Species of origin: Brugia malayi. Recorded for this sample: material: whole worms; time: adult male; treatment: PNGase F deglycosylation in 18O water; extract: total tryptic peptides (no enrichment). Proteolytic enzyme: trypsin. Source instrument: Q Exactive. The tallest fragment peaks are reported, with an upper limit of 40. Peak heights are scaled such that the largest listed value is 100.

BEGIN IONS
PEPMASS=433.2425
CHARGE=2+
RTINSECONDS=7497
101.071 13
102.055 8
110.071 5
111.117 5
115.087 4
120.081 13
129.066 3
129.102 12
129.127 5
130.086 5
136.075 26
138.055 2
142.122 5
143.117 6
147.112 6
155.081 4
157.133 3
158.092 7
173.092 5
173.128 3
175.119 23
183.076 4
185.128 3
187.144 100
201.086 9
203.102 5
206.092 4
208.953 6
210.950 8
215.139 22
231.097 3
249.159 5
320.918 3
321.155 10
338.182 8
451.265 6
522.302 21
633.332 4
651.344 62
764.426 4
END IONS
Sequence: TLEALYR
Match confidence: very high, 99%
PTMs: none | Formula: C39H64N10O12 | Share of listed intensity explained: 72% | Bonds covered: 6 of 6 | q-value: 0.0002 | From protein: Phosphate carrier protein, mitochondrial (Bm13762, A0A0H5SBT6) | Taxon: Brugia malayi | Neutral mass: 864.470 Da
Fragment assignments: imm(E) 102.055; imm(Y) 136.075; internal AL-CO 157.133; y1-NH3 158.092; internal EA-CO 173.092; y1 175.119; internal EA-H2O 183.076; internal AL 185.128; a2 187.144; internal EA 201.086; b2 215.139; y2-NH3 321.155; y2 338.182; y3 451.265; y4 522.302; y5-H2O 633.332; y5 651.344; y6 764.426